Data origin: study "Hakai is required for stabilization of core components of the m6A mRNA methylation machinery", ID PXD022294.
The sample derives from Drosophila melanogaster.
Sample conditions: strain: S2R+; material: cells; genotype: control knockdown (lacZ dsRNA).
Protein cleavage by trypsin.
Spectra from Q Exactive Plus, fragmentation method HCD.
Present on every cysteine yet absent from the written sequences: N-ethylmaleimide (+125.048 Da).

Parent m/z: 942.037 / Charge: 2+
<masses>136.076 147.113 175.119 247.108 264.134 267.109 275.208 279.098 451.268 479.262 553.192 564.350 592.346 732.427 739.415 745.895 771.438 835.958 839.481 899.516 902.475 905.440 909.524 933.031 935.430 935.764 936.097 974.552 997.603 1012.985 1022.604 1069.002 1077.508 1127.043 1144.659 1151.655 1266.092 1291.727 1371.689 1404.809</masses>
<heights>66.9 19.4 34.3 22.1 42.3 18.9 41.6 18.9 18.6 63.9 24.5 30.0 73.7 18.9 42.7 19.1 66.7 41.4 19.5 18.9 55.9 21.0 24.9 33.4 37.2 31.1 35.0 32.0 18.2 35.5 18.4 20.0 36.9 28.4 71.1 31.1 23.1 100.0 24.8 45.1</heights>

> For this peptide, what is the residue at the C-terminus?
Lysine, K.

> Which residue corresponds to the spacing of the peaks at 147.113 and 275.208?
Gap 128.095: lysine (K), residue mass 128.095.

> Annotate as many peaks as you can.
* 147.11 = y1
* 275.21 = y2
* 732.43 = y6
* 974.55 = y8
* 1144.66 = y10
* 1291.73 = y11
* 1404.81 = y12
* 771.44 = y13^2
* 835.96 = y14^2
* 479.26 = b4
* 592.35 = b5
* 739.42 = b6
* 909.52 = b8
* 1022.60 = b9
* 1151.66 = b10
* 451.27 = a4
* 564.35 = a5
* 933.03 = precursor-H2O^2
* 267.11 = int. EH

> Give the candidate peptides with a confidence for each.
IVEHLFGLLEQESIKK
Assignment confidence: 99%

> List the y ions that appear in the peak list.
y1, y2, y6, y8, y10, y11, y12, y13 and y14.